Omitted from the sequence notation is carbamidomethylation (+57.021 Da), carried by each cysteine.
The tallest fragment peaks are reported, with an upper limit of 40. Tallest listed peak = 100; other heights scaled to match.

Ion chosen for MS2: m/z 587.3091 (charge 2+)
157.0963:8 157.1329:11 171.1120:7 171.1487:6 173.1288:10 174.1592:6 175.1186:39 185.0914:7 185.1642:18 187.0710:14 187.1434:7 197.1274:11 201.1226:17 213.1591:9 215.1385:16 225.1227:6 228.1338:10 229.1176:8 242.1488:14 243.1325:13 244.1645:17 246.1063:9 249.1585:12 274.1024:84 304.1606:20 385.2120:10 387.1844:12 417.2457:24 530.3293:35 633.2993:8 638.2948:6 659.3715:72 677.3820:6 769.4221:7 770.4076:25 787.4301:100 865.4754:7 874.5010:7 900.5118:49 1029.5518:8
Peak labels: 175.1186: y1, 187.0710: internal-GE, 215.1385: internal-EL-CO, 225.1227: internal-EL-H2O, 242.1488: internal-LQ, 243.1325: internal-EL, 246.1063: a3, 274.1024: b3, 304.1606: y2, 385.2120: y6-H2O++, 387.1844: b4, 417.2457: y3, 530.3293: y4, 659.3715: y5, 769.4221: y6-H2O, 770.4076: y6-NH3, 787.4301: y6, 900.5118: y7, 1029.5518: y8
Proposed peptides:
#1 SGELQELLER (0.99)
Calculated monoisotopic mass: 1172.6037 Da | Cleavages seen: 8 of 9 | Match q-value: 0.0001

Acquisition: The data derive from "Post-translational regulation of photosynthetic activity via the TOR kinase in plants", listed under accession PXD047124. This one is from Nicotiana benthamiana. Recorded for this sample: material: leaf; treatment: biotin labelling; time: 2 h; extract: streptavidin enrichment of biotinylated proteins. Digested with trypsin. The fragmentation method was HCD, and the measurements were made on Q Exactive.